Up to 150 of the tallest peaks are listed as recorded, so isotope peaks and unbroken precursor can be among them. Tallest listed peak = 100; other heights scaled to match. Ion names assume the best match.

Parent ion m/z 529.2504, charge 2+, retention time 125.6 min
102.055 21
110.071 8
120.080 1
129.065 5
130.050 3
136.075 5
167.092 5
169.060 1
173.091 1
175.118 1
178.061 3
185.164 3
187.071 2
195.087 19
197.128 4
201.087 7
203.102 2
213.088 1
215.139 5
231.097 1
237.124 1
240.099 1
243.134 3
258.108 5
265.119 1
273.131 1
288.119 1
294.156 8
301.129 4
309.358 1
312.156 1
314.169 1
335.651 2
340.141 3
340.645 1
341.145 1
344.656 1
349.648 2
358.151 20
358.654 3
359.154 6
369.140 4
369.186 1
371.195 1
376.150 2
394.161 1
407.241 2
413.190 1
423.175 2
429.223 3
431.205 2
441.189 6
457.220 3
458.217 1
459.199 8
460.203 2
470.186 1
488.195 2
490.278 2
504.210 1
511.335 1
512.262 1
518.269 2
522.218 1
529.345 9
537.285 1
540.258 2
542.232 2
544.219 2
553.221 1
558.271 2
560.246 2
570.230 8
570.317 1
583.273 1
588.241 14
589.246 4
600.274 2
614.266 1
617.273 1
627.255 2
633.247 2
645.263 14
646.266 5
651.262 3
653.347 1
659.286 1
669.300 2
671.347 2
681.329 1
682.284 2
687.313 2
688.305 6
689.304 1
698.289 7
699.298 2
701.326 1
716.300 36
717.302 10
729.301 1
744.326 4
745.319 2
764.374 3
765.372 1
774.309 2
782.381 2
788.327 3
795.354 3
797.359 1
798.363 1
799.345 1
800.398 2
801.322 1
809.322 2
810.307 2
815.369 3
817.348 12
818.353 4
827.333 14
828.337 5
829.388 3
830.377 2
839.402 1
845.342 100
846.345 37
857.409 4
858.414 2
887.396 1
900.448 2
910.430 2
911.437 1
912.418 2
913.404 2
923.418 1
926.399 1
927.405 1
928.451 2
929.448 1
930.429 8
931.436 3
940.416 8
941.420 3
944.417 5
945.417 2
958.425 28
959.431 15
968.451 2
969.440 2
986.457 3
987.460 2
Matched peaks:
| m/z | ion |
|---|---|
| 175.12 | y1 +R |
| 687.31 | y5 |
| 800.40 | y6 +L |
| 928.45 | y7 +Q |
| 258.11 | b2 +EQ |
| 371.20 | b3 +L |
| 669.30 | y5-H2O |
| 335.65 | y5-NH3^2 |
| 782.38 | y6-H2O |
| 910.43 | y7-H2O |
| 240.10 | b2-H2O |
| 102.06 | a1 |
| 136.08 | imm. Y |
| 911.44 | y7-H2O 13C |
| 929.45 | y7 13C |
Rank 1: EQLDYYAR
Est. probability: 0.55
Alternative assignments: -

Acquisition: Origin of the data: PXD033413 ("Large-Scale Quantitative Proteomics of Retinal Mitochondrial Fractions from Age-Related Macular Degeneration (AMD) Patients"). Sample from Homo sapiens. The digest was prepared with trypsin. Which instrument? Orbitrap Fusion Lumos.